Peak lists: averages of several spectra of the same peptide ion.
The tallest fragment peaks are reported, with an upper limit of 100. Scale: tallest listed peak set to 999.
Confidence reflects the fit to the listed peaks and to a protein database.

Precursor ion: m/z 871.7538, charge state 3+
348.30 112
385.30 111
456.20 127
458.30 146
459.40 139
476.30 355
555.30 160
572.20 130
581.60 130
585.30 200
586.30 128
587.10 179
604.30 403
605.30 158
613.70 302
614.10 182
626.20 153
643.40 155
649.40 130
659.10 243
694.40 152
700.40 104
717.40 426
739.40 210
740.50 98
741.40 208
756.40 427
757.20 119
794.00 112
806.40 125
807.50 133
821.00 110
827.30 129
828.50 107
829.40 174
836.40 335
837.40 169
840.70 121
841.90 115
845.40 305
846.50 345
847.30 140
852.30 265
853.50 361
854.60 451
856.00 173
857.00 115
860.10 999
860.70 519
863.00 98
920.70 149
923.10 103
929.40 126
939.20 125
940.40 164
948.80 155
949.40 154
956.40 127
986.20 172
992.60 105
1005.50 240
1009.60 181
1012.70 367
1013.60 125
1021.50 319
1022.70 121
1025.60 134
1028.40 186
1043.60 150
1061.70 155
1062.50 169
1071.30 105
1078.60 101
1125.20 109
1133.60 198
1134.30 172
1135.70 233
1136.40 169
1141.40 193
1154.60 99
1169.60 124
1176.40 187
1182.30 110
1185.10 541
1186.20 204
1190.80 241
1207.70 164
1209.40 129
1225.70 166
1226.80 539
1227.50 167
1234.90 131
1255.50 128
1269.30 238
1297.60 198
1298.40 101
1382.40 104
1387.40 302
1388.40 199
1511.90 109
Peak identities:
348.30: y3
456.20: b4-NH3
476.30: y4
555.30: b5-NH3
572.20: b5
585.30: y9^2
604.30: y5
605.30: y5+i
613.70: y10^2
643.40: b6
649.40: y11^2
659.10: b12^2
694.40: b13^2
700.40: y6-NH3
717.40: y6
739.40: b7-NH3
740.50: b7-NH3+i
756.40: b7
829.40: y14^2 or y7-NH3
846.50: y7
929.40: y16^2
986.20: y17^2
1005.50: b18^2
1009.60: y8
1021.50: y18^2
1025.60: b10-H2O
1043.60: b10
1071.30: y19^2
1133.60: b20^2
1169.60: y9
1190.80: b21^2
1297.60: y11
1298.40: y11+i
Interpretation: QC(+57.02)LAVALLSSC(+57.02)LAGC(+57.02)YELQQNSK
ID confidence: 99%
Other candidates: nothing close
Mods: carbamidomethylation on C2, carbamidomethylation on C11 and carbamidomethylation on C15
Molecular formula: C109H181N31O37S3
Explained intensity: 34%
Bonds covered: 15 of 22
From protein: Peroxisomal biogenesis factor 11 (pex11, Q10333)
Protein positions: 141-163
Organism: Schizosaccharomyces pombe

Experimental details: The biological material was derived from Schizosaccharomyces pombe. How were the ions fragmented? By CID. The fragment scans are low resolution (about ±0.5 m/z).